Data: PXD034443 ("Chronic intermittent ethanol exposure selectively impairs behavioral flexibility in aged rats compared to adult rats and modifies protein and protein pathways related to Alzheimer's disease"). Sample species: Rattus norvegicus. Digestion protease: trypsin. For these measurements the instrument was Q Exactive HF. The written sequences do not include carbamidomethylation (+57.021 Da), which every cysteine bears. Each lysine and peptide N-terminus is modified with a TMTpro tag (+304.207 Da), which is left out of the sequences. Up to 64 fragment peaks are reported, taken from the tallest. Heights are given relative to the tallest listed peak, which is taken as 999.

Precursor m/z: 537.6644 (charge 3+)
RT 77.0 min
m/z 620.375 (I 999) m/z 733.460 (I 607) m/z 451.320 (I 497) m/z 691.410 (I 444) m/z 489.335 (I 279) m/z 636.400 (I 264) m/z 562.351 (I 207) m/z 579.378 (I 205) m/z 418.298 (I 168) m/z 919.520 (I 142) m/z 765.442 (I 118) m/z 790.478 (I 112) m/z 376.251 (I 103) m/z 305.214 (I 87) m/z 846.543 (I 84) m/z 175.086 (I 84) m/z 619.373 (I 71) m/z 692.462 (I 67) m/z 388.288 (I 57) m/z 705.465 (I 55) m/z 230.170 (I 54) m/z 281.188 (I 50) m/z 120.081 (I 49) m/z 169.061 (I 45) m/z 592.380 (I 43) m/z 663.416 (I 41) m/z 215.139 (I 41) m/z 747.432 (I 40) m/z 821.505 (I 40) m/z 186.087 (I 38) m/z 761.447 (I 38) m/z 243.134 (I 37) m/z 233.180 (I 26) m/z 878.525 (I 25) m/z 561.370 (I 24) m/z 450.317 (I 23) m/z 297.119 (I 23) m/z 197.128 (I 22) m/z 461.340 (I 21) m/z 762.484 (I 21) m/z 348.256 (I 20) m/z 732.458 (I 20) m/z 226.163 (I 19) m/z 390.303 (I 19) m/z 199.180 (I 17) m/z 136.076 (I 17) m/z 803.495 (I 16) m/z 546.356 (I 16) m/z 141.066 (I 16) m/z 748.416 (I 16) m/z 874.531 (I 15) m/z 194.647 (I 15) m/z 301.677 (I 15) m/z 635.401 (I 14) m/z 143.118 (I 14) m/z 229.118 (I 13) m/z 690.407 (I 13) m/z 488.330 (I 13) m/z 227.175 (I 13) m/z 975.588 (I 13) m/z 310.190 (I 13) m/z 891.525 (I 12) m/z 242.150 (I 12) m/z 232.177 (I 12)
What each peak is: 186.09 int. GQ, 199.18 int. LL-CO, 215.14 int. LE-CO, 226.16 y1 2+, 227.18 int. LL, 243.13 int. LE, 305.21 cleaved tag, 310.19 y3-NH3 2+, 348.26 a1, 376.25 b1, 451.32 y1, 461.34 a2, 489.34 b2, 561.37 y2-H2O, 562.35 y2-NH3, 579.38 y2, 592.38 a3, 619.37 y3-NH3, 620.38 b3, 636.40 y3, 705.47 a4, 733.46 b4, 747.43 y4-H2O, 748.42 y4-NH3, 765.44 y4, 846.54 b5, 878.53 y5, 975.59 b6
Leading candidate: AIMLLEGQK
Estimated probability: 99%
Modifications: only the fixed ones | Calculated mass: 1609.9722 Da | Error: -0.5 ppm | Intensity explained: 69% | Precursor neutral mass: 1609.971 Da | Residues the ladder does not order: none